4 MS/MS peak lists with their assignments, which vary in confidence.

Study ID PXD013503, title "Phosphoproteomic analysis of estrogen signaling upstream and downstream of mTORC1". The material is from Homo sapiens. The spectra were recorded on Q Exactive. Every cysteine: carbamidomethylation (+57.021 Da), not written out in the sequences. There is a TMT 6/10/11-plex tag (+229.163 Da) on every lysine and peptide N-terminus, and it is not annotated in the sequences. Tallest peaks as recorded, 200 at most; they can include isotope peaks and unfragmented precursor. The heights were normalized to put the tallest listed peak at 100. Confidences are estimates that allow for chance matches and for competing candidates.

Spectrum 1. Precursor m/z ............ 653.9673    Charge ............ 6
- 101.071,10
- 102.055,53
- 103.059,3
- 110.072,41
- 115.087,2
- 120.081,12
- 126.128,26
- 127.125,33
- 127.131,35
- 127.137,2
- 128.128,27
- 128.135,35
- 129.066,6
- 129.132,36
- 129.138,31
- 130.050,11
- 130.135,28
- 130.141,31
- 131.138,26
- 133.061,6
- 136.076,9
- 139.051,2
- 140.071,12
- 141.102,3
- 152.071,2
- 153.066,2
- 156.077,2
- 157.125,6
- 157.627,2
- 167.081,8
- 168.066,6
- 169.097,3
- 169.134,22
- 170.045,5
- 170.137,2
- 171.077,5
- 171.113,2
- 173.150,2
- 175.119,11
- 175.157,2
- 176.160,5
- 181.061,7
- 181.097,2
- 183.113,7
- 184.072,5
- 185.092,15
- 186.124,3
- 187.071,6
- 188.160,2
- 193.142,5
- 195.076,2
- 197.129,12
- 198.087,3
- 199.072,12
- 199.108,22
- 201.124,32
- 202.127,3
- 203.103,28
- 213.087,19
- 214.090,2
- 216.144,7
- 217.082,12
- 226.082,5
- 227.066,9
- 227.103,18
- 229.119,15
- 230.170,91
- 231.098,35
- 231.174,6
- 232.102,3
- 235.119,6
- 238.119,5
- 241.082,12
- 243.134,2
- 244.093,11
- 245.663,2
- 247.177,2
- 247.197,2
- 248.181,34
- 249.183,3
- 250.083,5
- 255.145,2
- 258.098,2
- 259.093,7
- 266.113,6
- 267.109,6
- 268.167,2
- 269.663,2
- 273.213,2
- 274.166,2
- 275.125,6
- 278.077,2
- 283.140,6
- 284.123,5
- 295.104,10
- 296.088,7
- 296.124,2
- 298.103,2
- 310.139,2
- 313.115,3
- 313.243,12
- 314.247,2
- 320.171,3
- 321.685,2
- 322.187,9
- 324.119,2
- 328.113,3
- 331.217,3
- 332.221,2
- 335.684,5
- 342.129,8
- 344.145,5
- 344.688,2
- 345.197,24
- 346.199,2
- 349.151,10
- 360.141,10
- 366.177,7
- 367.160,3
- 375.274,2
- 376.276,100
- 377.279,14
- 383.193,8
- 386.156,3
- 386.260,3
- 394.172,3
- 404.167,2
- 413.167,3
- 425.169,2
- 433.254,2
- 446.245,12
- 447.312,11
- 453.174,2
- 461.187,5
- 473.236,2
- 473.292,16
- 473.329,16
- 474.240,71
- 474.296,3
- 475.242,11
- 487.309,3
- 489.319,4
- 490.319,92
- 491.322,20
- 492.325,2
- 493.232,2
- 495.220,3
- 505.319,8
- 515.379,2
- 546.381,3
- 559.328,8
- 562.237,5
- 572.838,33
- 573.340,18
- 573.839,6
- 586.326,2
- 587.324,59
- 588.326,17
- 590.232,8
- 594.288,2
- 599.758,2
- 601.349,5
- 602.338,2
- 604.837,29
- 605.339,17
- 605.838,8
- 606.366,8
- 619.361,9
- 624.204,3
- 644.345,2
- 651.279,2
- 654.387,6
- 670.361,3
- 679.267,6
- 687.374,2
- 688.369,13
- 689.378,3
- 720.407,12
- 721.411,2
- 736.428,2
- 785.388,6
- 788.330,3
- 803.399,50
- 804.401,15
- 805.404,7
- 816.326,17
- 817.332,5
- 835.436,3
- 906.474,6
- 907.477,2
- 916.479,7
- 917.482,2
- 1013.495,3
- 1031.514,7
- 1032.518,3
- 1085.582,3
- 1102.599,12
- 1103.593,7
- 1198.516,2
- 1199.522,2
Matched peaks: nothing assigned
Shortlist: no confident match

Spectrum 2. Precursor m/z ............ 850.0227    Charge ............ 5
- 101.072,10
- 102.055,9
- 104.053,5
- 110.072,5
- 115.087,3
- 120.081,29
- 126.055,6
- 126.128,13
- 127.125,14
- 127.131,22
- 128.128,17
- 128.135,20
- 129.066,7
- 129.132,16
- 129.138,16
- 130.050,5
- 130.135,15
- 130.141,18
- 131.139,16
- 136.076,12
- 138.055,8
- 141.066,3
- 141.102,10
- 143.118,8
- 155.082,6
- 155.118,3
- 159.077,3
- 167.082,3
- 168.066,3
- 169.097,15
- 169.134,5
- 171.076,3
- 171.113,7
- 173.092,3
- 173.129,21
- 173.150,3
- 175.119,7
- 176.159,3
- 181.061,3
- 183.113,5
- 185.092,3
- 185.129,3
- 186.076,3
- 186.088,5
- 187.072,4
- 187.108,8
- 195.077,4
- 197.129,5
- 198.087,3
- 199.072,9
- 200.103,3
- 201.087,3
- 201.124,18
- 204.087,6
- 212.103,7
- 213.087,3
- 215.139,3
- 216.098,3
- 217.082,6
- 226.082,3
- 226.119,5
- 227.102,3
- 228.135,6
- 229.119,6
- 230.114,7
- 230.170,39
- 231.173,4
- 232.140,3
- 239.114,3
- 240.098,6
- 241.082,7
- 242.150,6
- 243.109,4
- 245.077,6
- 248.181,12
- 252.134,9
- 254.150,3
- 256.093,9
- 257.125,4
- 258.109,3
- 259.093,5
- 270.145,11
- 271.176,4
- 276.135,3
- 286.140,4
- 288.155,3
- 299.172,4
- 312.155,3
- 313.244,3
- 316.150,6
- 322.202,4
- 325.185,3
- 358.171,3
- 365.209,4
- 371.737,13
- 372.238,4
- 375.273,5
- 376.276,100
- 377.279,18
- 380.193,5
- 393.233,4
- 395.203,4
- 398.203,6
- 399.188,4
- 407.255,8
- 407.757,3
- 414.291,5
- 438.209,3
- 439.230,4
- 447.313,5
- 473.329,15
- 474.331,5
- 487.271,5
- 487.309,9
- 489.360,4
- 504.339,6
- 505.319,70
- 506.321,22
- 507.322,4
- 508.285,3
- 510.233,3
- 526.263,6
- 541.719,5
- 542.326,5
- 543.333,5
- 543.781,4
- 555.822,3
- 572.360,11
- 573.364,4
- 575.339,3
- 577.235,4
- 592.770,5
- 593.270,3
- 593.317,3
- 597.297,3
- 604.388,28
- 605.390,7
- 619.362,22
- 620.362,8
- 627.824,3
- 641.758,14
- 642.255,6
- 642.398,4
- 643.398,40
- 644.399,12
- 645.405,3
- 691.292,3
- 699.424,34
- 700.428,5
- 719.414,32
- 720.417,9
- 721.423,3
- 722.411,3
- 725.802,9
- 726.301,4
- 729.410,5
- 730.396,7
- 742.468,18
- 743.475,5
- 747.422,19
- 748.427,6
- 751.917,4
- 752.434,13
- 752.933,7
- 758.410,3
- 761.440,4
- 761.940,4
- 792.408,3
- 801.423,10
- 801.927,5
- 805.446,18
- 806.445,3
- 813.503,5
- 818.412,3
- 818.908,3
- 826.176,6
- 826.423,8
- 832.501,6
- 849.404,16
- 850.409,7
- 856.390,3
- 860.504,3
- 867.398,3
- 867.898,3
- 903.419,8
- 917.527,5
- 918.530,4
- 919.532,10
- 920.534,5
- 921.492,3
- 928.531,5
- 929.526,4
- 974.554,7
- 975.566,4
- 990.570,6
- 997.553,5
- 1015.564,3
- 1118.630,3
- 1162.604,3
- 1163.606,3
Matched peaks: nothing assigned
Shortlist: not identified

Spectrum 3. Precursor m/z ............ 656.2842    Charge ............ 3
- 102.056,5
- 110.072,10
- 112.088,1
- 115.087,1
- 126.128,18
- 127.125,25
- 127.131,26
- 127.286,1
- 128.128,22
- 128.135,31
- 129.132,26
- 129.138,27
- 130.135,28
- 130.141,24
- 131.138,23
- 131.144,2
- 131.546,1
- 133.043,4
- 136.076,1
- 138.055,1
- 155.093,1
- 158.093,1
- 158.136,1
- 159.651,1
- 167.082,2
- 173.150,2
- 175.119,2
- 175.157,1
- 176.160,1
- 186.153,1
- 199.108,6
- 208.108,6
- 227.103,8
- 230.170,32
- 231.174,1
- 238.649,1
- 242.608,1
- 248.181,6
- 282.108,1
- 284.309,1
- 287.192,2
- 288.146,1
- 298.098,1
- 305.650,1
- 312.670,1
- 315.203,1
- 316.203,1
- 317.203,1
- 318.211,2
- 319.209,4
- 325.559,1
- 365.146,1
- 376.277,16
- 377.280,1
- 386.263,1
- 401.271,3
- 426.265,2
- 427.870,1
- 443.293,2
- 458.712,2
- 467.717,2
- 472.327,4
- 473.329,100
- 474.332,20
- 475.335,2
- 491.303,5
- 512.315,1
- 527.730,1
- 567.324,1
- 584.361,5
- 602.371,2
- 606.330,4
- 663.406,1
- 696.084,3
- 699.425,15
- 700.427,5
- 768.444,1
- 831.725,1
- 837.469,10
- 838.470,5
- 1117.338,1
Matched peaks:
m/z 376.28: y(1) +K
m/z 473.33: y(2) +P
m/z 602.37: y(3) +E
m/z 699.43: y(4) +P
m/z 287.19: b(1) +G
m/z 443.29: b(2) +R
m/z 305.65: b(3)^2 +S[+79.9663]
m/z 584.36: y(3)-H2O
m/z 768.44: y(5)-H3PO4
m/z 426.27: b(2)-NH3
m/z 512.32: b(3)-H3PO4
m/z 458.71: b(6)-H3PO4^2
m/z 199.11: PE-CO internal
m/z 227.10: PE internal
m/z 102.06: immonium E
m/z 112.09: immonium R-NH3
m/z 133.04: immonium C(cam)
m/z 230.17: cleaved tag
m/z 126.13: reporter ion
m/z 127.13: reporter ion
m/z 127.13: reporter ion
m/z 128.13: reporter ion
m/z 128.14: reporter ion
m/z 129.13: reporter ion
m/z 129.14: reporter ion
m/z 130.14: reporter ion
m/z 130.14: reporter ion
m/z 131.14: reporter ion
m/z 131.14: reporter ion
m/z 231.17: cleaved tag isotope
m/z 377.28: y(1) isotope
m/z 474.33: y(2) isotope
m/z 475.34: y(2) 2nd isotope
m/z 700.43: y(4) isotope
Shortlist:
1. GRS[+79.9663]ECDSS[+79.9663]PEPK - 65%
2. GRSECDS[+79.9663]S[+79.9663]PEPK - 20%
3. GRS[+79.9663]ECDS[+79.9663]SPEPK - 10%

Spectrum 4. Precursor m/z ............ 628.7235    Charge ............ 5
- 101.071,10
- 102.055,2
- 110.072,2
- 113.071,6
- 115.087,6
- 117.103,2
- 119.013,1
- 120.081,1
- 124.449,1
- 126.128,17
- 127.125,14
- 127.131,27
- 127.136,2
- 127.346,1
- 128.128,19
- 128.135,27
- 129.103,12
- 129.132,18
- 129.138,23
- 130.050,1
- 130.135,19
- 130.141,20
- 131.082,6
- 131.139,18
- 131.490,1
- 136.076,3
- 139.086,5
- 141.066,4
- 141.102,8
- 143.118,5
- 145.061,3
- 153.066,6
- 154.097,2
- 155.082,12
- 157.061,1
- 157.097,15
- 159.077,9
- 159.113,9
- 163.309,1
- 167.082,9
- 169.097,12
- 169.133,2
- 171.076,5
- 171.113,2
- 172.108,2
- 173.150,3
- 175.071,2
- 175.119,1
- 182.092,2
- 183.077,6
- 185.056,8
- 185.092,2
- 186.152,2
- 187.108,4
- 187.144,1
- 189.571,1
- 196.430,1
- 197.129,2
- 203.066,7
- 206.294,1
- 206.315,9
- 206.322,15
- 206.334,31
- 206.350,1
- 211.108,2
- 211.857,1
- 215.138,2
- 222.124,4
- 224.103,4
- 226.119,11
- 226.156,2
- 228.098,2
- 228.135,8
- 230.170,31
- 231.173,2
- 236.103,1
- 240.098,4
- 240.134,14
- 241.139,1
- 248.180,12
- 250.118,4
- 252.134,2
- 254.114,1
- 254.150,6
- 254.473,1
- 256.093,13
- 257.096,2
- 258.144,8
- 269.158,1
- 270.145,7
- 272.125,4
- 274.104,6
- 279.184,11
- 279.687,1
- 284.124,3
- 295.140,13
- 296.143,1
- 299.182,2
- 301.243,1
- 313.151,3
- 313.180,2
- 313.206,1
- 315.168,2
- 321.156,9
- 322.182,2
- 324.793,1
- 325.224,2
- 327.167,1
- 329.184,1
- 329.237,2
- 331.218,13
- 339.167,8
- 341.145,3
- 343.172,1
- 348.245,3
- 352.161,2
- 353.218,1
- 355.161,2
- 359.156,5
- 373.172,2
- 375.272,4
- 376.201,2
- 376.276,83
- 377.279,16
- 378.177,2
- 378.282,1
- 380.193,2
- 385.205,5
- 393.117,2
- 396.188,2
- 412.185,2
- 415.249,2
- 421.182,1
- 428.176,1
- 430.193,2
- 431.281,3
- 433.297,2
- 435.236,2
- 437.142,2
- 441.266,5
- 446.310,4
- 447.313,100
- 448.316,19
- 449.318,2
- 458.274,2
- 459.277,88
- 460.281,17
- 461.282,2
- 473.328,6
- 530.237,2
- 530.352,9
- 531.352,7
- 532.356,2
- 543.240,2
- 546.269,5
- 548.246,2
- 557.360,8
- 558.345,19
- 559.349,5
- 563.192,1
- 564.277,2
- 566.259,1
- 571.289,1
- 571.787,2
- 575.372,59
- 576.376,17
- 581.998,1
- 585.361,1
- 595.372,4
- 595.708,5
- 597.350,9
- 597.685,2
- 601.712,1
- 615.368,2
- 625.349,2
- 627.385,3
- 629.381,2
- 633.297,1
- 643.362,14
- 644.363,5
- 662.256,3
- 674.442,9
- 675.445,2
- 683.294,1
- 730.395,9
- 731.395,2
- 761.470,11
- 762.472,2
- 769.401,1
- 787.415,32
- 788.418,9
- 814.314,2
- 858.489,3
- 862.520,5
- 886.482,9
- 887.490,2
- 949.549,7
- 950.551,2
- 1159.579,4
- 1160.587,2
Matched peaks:
m/z 376.28: y(1) +K
m/z 447.31: y(2) +A
m/z 575.37: y(3) +Q
m/z 674.44: y(4) +V
m/z 761.47: y(5) +S
m/z 862.52: y(6) +T
m/z 949.55: y(7) +S
m/z 331.22: b(1) +T
m/z 459.28: b(2) +Q
m/z 643.36: b(4) +PS
m/z 730.40: b(5) +S
m/z 787.42: b(6) +G
m/z 886.48: b(7) +V
m/z 1159.58: b(10) +DSA
m/z 557.36: y(3)-H2O
m/z 558.35: y(3)-NH3
m/z 441.27: b(2)-H2O
m/z 625.35: b(4)-H2O
m/z 769.40: b(6)-H2O
m/z 431.28: a(2)
m/z 615.37: a(4)
m/z 858.49: a(7)
m/z 129.10: GV-CO internal
m/z 131.08: SA-CO internal
m/z 141.07: SA-H2O internal
m/z 141.10: PA-CO internal
m/z 143.12: AV-CO internal
m/z 145.06: SG internal
m/z 157.06: SS-H2O internal
m/z 157.10: GV internal
m/z 159.08: SA internal
m/z 159.11: SV-CO internal
m/z 167.08: PS-H2O internal
m/z 169.10: PA internal
m/z 171.11: AV internal
m/z 175.07: SS internal
m/z 185.06: DS-H2O internal
m/z 185.09: PS internal
m/z 187.11: SV internal
m/z 187.14: TL-CO internal
m/z 197.13: TL-H2O internal
m/z 203.07: DS internal
m/z 215.14: TL internal
m/z 226.12: QP internal
m/z 228.14: VQ internal
m/z 240.13: SAV-H2O internal
m/z 252.13: PAT-H2O internal
m/z 254.11: PSS-H2O internal
m/z 256.09: DSA-H2O internal
m/z 258.14: SAV internal
m/z 270.15: PAT internal
m/z 272.13: PSS internal
m/z 274.10: DSA internal
m/z 295.14: QPS-H2O internal
m/z 313.15: QPS internal
m/z 315.17: SVQ internal
m/z 329.18: AVGT internal
m/z 359.16: SGVD internal
m/z 373.17: VDSA internal
m/z 393.12: S[+79.9663]PQ internal
m/z 437.14: PATS[+79.9663] internal
m/z 543.24: PSSGVD internal
m/z 662.26: PATS[+79.9663]PQ internal
m/z 101.07: immonium Q
m/z 230.17: cleaved tag
m/z 126.13: reporter ion
m/z 127.13: reporter ion
m/z 127.13: reporter ion
m/z 127.14: reporter ion
m/z 128.13: reporter ion
m/z 128.14: reporter ion
m/z 129.13: reporter ion
m/z 129.14: reporter ion
m/z 130.14: reporter ion
m/z 130.14: reporter ion
m/z 131.14: reporter ion
m/z 231.17: cleaved tag isotope
m/z 241.14: SAV-H2O internal isotope
m/z 257.10: DSA-H2O internal isotope
m/z 296.14: QPS-H2O internal isotope
m/z 377.28: y(1) isotope
m/z 378.28: y(1) 2nd isotope
m/z 448.32: y(2) isotope
m/z 449.32: y(2) 2nd isotope
m/z 460.28: b(2) isotope
m/z 461.28: b(2) 2nd isotope
m/z 559.35: y(3)-NH3 isotope
m/z 576.38: y(3) isotope
m/z 644.36: b(4) isotope
m/z 675.45: y(4) isotope
m/z 731.40: b(5) isotope
m/z 762.47: y(5) isotope
m/z 788.42: b(6) isotope
m/z 887.49: b(7) isotope
m/z 950.55: y(7) isotope
m/z 1160.59: b(10) isotope
Shortlist:
1. TQPSSGVDSAVGTLPATS[+79.9663]PQSTSVQAK - 65%
2. TQPSSGVDSAVGT[+79.9663]LPATSPQSTSVQAK - 15%
3. TQPSSGVDSAVGTLPAT[+79.9663]SPQSTSVQAK - 10%
4. TQPSSGVDS[+79.9663]AVGTLPATSPQSTSVQAK - 10%